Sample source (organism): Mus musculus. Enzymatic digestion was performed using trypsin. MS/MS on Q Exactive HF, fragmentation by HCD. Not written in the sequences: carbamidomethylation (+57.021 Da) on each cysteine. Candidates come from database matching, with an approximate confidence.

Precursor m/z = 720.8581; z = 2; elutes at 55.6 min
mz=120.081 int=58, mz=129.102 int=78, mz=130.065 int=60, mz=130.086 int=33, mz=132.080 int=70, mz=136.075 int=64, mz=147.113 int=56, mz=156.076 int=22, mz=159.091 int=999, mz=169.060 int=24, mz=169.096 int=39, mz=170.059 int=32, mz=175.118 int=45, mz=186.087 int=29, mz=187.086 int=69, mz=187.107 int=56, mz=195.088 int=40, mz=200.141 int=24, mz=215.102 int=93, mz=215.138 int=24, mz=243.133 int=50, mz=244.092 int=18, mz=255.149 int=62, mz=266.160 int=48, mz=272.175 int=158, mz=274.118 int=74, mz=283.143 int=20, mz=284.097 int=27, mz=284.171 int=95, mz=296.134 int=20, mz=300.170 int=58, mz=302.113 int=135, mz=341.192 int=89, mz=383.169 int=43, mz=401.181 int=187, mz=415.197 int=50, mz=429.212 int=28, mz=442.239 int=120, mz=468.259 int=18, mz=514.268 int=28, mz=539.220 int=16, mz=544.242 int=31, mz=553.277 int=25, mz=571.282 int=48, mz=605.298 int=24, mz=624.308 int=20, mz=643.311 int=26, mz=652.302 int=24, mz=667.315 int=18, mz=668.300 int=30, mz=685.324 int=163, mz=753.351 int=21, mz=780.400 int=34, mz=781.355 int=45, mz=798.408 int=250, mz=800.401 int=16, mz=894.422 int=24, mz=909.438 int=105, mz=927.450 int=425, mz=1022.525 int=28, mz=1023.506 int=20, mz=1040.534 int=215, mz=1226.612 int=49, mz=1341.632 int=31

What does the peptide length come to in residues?
Length: 12 residues.

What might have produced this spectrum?
1) VDWLELNETGHK [0.99]

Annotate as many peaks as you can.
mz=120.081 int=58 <n/a>, mz=129.102 int=78 <y1-18>, mz=130.065 int=60 <n/a>, mz=130.086 int=33 <y1-17>, mz=132.080 int=70 <n/a>, mz=136.075 int=64 <n/a>, mz=147.113 int=56 <y1>, mz=156.076 int=22 <n/a>, mz=159.091 int=999 <Imm-W>, mz=169.060 int=24 <n/a>, mz=169.096 int=39 <n/a>, mz=170.059 int=32 <n/a>, mz=175.118 int=45 <n/a>, mz=186.087 int=29 <n/a>, mz=187.086 int=69 <n/a>, mz=187.107 int=56 <a2>, mz=195.088 int=40 <internal GH>, mz=200.141 int=24 <n/a>, mz=215.102 int=93 <b2>, mz=215.138 int=24 <internal LE-28>, mz=243.133 int=50 <internal LE>, mz=244.092 int=18 <internal NE>, mz=255.149 int=62 <n/a>, mz=266.160 int=48 <y2-18>, mz=272.175 int=158 <internal WL-28>, mz=274.118 int=74 <internal DW-28>, mz=283.143 int=20 <n/a>, mz=284.097 int=27 <n/a>, mz=284.171 int=95 <y2>, mz=296.134 int=20 <internal TGH>, mz=300.170 int=58 <internal WL>, mz=302.113 int=135 <internal DW>, mz=341.192 int=89 <y3>, mz=383.169 int=43 <b3-18>, mz=401.181 int=187 <b3>, mz=415.197 int=50 <internal DWL>, mz=429.212 int=28 <internal WLE>, mz=442.239 int=120 <y4>, mz=468.259 int=18 <n/a>, mz=514.268 int=28 <b4>, mz=539.220 int=16 <n/a>, mz=544.242 int=31 <internal DWLE>, mz=553.277 int=25 <y5-18>, mz=571.282 int=48 <y5>, mz=605.298 int=24 <y10-17^2+>, mz=624.308 int=20 <n/a>, mz=643.311 int=26 <b5>, mz=652.302 int=24 <n/a>, mz=667.315 int=18 <y6-18>, mz=668.300 int=30 <y6-17>, mz=685.324 int=163 <y6>, mz=753.351 int=21 <n/a>, mz=780.400 int=34 <y7-18>, mz=781.355 int=45 <n/a>, mz=798.408 int=250 <y7>, mz=800.401 int=16 <n/a>, mz=894.422 int=24 <n/a>, mz=909.438 int=105 <y8-18>, mz=927.450 int=425 <y8>, mz=1022.525 int=28 <y9-18>, mz=1023.506 int=20 <y9-17>, mz=1040.534 int=215 <y9>, mz=1226.612 int=49 <y10>, mz=1341.632 int=31 <y11>